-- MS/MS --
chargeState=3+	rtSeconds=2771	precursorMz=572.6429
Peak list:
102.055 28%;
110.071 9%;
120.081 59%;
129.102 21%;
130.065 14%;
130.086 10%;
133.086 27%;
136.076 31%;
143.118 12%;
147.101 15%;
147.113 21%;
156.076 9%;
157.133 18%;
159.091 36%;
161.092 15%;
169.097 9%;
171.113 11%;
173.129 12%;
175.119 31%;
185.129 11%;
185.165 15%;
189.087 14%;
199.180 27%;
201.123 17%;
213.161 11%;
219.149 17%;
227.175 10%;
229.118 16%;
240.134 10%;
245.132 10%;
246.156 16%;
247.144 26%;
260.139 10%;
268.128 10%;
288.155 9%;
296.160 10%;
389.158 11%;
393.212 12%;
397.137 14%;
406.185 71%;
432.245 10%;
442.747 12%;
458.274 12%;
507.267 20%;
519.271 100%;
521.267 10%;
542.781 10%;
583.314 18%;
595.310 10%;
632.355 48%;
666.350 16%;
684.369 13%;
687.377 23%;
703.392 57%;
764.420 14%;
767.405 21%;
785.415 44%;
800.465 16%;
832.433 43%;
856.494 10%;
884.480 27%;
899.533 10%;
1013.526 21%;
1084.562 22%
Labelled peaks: y1 +R at 175.12, y2 +A at 246.16, y3 +C[+57.0215] at 406.19, y4 +I at 519.27, y4 2+ at 260.14, y5 +L at 632.36, y6 +A at 703.39, y7 +E at 832.43, y13 2+ at 764.42, b2 +TS at 189.09, b4 +LR at 458.27, b6 +PE at 684.37, b7 +T at 785.42, b7 2+ at 393.21, b8 +V at 884.48, b8 2+ at 442.75, b9 +E at 1013.53, b9 2+ at 507.27, b10 +A at 1084.56, b10 2+ at 542.78, y3-NH3 at 389.16, b6-H2O at 666.35, b7-H2O at 767.41, a2 at 161.09, a8 at 856.49, internal-AL-CO at 157.13, internal-SL-CO at 173.13, internal-AL at 185.13, internal-LI-CO at 199.18, internal-SL at 201.12, internal-LI at 227.18, internal-VE at 229.12, immonium E at 102.06
Likeliest peptide: TSLRPETVEALIC[+57.0215]AR, 0.99
Formula: C72H126N22O24S
Calculated mass: 1714.9036 Da
Precursor mass error: +1.9 ppm
Cleavages seen: 11 of 14
Measured neutral mass: 1714.907 Da
Order not fixed by the main ion series: T1-S2, L3-R4, P5-E6

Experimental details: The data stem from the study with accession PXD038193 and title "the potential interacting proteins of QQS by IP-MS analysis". The sample was sourced from Arabidopsis thaliana. Sample details: material: anthers; time: flower stage 12-15; genotype: QQS overexpression (35S:QQS-GFP); extract: anti-GFP immunoprecipitation. Digestion was done with trypsin. Setup: LTQ, HCD.